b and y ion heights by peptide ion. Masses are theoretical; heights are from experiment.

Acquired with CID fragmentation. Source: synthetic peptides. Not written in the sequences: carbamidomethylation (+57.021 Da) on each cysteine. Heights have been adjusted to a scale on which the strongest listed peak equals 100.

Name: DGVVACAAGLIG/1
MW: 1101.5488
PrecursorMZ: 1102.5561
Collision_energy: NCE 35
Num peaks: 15
371.193 1 b4
430.266 1 y5
442.230 1 b5
501.303 1 y6
602.260 1 b6
661.334 1 y7
673.297 2 b7
732.371 1 y8
744.334 5 b8
801.356 6 b9
831.439 1 y9
914.440 57 b10
930.508 1 y10
987.529 1 y11
1027.524 100 b11

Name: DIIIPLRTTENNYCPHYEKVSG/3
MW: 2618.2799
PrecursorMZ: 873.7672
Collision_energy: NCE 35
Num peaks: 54
260.142 1 y5(2+)
262.140 1 y3
342.202 11 b3
390.235 1 y4
410.203 2 y7(2+)
411.266 1 b7(2+)
455.286 3 b4
458.730 3 y8(2+)
512.313 1 b9(2+)
519.277 2 y5
538.745 1 y9(2+)
552.339 1 b5
576.835 1 b10(2+)
620.277 1 y10(2+)
665.423 1 b6
677.298 1 y11(2+)
682.341 4 y6
690.878 2 b12(2+)
734.320 3 y12(2+)
772.409 5 b13(2+)
819.400 5 y7
821.524 1 b7
849.365 4 y14(2+)
852.425 2 b14(2+)
899.889 1 y15(2+)
916.452 11 y8
922.572 1 b8
969.481 5 b16(2+)
977.939 1 y16(2+)
1023.620 1 b9
1034.481 1 y17(2+)
1051.012 4 b17(2+)
1076.483 5 y9
1083.008 100 y18(2+)
1115.533 6 b18(2+)
1139.550 33 y19(2+)
1152.662 3 b10
1179.581 11 b19(2+)
1196.092 28 y20(2+)
1229.115 2 b20(2+)
1239.546 1 y10
1252.634 1 y21(2+)
1266.705 1 b11
1272.631 1 b21(2+)
1353.589 1 y11
1380.748 1 b12
1467.632 1 y12
1543.812 1 b13
1596.675 1 y13
1697.722 1 y14
1703.842 1 b14
1798.770 1 y15
1800.895 1 b15
1937.954 1 b16

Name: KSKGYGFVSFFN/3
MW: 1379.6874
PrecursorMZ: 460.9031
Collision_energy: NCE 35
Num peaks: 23
133.061 3 y1
201.129 1 b4(2+)
216.134 1 b2
280.129 3 y2
311.171 1 b6(2+)
344.229 1 b3
384.706 1 b7(2+)
401.251 1 b4
427.198 2 y3
434.240 4 b8(2+)
477.756 4 b9(2+)
514.230 1 y4
551.290 20 b10(2+)
564.314 1 b5
583.287 1 y10(2+)
621.336 1 b6
624.824 100 b11(2+)
626.803 2 y11(2+)
760.366 1 y6
768.404 1 b7
817.388 1 y7
867.472 1 b8
954.504 1 b9

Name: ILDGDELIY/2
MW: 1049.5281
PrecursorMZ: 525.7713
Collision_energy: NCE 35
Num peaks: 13
182.081 59 y1
227.175 11 b2
295.165 20 y2
342.202 6 b3
399.224 7 b4
408.249 6 y3
514.251 15 b5
537.292 6 y4
643.293 4 b6
756.377 19 b7
824.367 10 y7
869.461 100 b8
937.451 4 y8

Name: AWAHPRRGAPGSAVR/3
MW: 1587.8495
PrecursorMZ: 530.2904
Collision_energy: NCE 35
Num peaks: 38
173.116 1 y3(2+)
175.119 9 y1
245.143 1 y5(2+)
258.124 9 b2
274.187 1 y2
282.140 1 b5(2+)
293.669 5 y6(2+)
329.161 2 b3
329.188 2 y7(2+)
345.224 1 y3
360.190 1 b6(2+)
432.257 2 y4
435.749 8 y9(2+)
438.241 13 b7(2+)
466.220 10 b4
489.278 6 y5
502.270 4 b9(2+)
550.797 1 b10(2+)
562.326 7 y11(2+)
563.273 7 b5
579.307 2 b11(2+)
586.331 16 y6
622.823 24 b12(2+)
630.855 3 y12(2+)
658.342 100 b13(2+)
666.374 10 y13(2+)
707.876 57 b14(2+)
714.389 11 y8
719.374 3 b6
759.413 1 y14(2+)
870.490 1 y9
875.475 1 b7
932.496 1 b8
1003.533 1 b9
1026.592 1 y10
1157.608 1 b11
1244.640 1 b12
1315.677 1 b13